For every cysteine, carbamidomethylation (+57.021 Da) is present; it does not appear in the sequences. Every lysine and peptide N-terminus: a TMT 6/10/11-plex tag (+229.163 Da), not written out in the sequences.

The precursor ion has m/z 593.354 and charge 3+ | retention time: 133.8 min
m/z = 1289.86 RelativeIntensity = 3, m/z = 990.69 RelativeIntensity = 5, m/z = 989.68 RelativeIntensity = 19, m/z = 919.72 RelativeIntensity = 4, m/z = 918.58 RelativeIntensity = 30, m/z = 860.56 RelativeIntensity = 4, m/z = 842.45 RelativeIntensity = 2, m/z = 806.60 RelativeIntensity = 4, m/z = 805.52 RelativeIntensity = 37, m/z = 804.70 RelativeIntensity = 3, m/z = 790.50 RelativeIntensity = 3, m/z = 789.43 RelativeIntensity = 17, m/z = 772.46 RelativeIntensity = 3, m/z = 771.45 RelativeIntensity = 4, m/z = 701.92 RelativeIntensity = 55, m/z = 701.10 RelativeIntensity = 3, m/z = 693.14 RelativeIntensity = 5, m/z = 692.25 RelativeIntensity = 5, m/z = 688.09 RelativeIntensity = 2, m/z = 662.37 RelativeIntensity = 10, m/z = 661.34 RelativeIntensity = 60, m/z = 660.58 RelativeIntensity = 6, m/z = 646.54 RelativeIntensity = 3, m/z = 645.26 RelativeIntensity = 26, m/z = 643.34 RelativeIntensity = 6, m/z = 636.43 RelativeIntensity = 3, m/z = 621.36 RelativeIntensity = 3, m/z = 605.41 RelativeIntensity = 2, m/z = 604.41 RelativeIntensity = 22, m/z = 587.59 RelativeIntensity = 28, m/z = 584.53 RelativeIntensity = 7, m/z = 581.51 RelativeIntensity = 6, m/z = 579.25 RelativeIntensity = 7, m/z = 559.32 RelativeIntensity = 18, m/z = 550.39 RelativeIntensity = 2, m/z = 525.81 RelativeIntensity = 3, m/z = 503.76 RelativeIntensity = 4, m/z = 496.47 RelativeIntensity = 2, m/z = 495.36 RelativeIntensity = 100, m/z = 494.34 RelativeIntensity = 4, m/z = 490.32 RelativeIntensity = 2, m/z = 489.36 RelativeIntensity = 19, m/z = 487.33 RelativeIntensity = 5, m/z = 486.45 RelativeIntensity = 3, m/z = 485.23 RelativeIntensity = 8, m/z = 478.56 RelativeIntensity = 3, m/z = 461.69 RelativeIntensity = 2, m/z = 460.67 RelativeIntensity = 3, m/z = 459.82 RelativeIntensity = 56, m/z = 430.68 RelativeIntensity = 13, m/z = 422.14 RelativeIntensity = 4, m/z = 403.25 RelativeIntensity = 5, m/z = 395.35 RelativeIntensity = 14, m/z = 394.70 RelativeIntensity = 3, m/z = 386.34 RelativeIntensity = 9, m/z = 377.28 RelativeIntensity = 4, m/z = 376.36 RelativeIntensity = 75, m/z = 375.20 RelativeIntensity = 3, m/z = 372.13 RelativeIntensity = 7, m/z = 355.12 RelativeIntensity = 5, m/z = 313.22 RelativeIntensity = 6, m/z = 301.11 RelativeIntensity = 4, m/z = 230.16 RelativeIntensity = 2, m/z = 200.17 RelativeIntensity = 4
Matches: {"YLDAILAQGDLK": "99%"}
Bonds covered: 8 of 11 | Protein: Queuine tRNA-ribosyltransferase accessory subunit 2 (PAPYR_5317, A0ABQ8UHU0) | Precursor neutral mass: 1777.040 Da
Ion assignments:
m/z = 1289.86 RelativeIntensity = 3 id = b10, m/z = 990.69 RelativeIntensity = 5 id = b7 M+1, m/z = 989.68 RelativeIntensity = 19 id = b7, m/z = 919.72 RelativeIntensity = 4 id = b6 M+1, m/z = 918.58 RelativeIntensity = 30 id = b6, m/z = 860.56 RelativeIntensity = 4 id = y6, m/z = 842.45 RelativeIntensity = 2 id = n/a, m/z = 806.60 RelativeIntensity = 4 id = b5 M+1, m/z = 805.52 RelativeIntensity = 37 id = b5, m/z = 804.70 RelativeIntensity = 3 id = n/a, m/z = 790.50 RelativeIntensity = 3 id = y5 M+1, m/z = 789.43 RelativeIntensity = 17 id = y5, m/z = 772.46 RelativeIntensity = 3 id = n/a, m/z = 771.45 RelativeIntensity = 4 id = y5-H2O, m/z = 701.92 RelativeIntensity = 55 id = b11++, m/z = 701.10 RelativeIntensity = 3 id = n/a, m/z = 693.14 RelativeIntensity = 5 id = n/a, m/z = 692.25 RelativeIntensity = 5 id = n/a, m/z = 688.09 RelativeIntensity = 2 id = n/a, m/z = 662.37 RelativeIntensity = 10 id = y4 M+1, m/z = 661.34 RelativeIntensity = 60 id = y4, m/z = 660.58 RelativeIntensity = 6 id = n/a, m/z = 646.54 RelativeIntensity = 3 id = n/a, m/z = 645.26 RelativeIntensity = 26 id = b10++, m/z = 643.34 RelativeIntensity = 6 id = y4-H2O, m/z = 636.43 RelativeIntensity = 3 id = n/a, m/z = 621.36 RelativeIntensity = 3 id = b3, m/z = 605.41 RelativeIntensity = 2 id = y3 M+1, m/z = 604.41 RelativeIntensity = 22 id = y3, m/z = 587.59 RelativeIntensity = 28 id = precursor-H2O+++, m/z = 584.53 RelativeIntensity = 7 id = n/a, m/z = 581.51 RelativeIntensity = 6 id = n/a, m/z = 579.25 RelativeIntensity = 7 id = n/a, m/z = 559.32 RelativeIntensity = 18 id = b8++, m/z = 550.39 RelativeIntensity = 2 id = n/a, m/z = 525.81 RelativeIntensity = 3 id = n/a, m/z = 503.76 RelativeIntensity = 4 id = n/a, m/z = 496.47 RelativeIntensity = 2 id = n/a, m/z = 495.36 RelativeIntensity = 100 id = b7++, m/z = 494.34 RelativeIntensity = 4 id = n/a, m/z = 490.32 RelativeIntensity = 2 id = y2 M+1, m/z = 489.36 RelativeIntensity = 19 id = y2, m/z = 487.33 RelativeIntensity = 5 id = y7++, m/z = 486.45 RelativeIntensity = 3 id = n/a, m/z = 485.23 RelativeIntensity = 8 id = n/a, m/z = 478.56 RelativeIntensity = 3 id = n/a, m/z = 461.69 RelativeIntensity = 2 id = n/a, m/z = 460.67 RelativeIntensity = 3 id = n/a, m/z = 459.82 RelativeIntensity = 56 id = b6++, m/z = 430.68 RelativeIntensity = 13 id = y6++, m/z = 422.14 RelativeIntensity = 4 id = n/a, m/z = 403.25 RelativeIntensity = 5 id = n/a, m/z = 395.35 RelativeIntensity = 14 id = y5++, m/z = 394.70 RelativeIntensity = 3 id = n/a, m/z = 386.34 RelativeIntensity = 9 id = n/a, m/z = 377.28 RelativeIntensity = 4 id = y1 M+1, m/z = 376.36 RelativeIntensity = 75 id = y1, m/z = 375.20 RelativeIntensity = 3 id = n/a, m/z = 372.13 RelativeIntensity = 7 id = n/a, m/z = 355.12 RelativeIntensity = 5 id = n/a, m/z = 313.22 RelativeIntensity = 6 id = n/a, m/z = 301.11 RelativeIntensity = 4 id = n/a, m/z = 230.16 RelativeIntensity = 2 id = n/a, m/z = 200.17 RelativeIntensity = 4 id = n/a

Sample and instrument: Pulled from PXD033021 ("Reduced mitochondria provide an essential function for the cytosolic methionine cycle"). The sample analysed here came from Paratrimastix pyriformis. Sample details: material: cells; tmt channels: differential centrifugation subcellular fractions (LOPIT). The sample was digested using trypsin. Instrument: Orbitrap Fusion (fragmentation by CID). Fragments were measured at unit resolution, so match them within 0.5 m/z.